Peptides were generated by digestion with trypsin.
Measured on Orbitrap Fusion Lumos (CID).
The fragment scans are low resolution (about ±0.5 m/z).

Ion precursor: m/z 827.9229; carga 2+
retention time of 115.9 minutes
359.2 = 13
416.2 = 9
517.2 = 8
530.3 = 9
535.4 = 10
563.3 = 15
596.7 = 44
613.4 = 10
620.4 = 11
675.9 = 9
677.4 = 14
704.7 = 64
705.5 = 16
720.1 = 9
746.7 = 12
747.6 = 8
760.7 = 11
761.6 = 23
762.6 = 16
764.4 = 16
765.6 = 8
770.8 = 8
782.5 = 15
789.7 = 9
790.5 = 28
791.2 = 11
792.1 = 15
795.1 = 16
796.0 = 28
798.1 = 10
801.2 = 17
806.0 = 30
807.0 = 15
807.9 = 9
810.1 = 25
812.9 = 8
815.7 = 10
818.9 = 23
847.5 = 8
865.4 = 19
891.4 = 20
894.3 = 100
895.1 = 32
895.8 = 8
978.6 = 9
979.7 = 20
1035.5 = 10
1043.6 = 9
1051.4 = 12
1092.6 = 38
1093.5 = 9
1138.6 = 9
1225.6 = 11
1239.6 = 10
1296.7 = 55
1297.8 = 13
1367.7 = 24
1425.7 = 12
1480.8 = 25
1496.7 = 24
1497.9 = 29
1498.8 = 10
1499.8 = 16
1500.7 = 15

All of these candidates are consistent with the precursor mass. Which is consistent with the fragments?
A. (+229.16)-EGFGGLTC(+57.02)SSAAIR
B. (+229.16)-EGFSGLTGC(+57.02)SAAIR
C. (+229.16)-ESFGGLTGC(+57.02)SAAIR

Choose A, (+229.16)-EGFGGLTC(+57.02)SSAAIR. The matched b and y ions number 20 for A, 14 for B and 9 for C.

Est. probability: 99%
Fragment annotation:
b1 or y3 359.2
b2 416.2
y5 517.2
a3 535.4
b3 563.3
b4 620.4
b5 677.4
y7 764.4
y7 isotope 765.6
b6 790.5
p-H2O++ 818.9
y8 865.4
b7 891.4
y9 978.6
y10 1035.5
b8 1051.4
y11 1092.6
y11 isotope 1093.5
b9 1138.6
b10 1225.6
y12 1239.6
y13 1296.7
y13 isotope 1297.8
b12 1367.7
b13 1480.8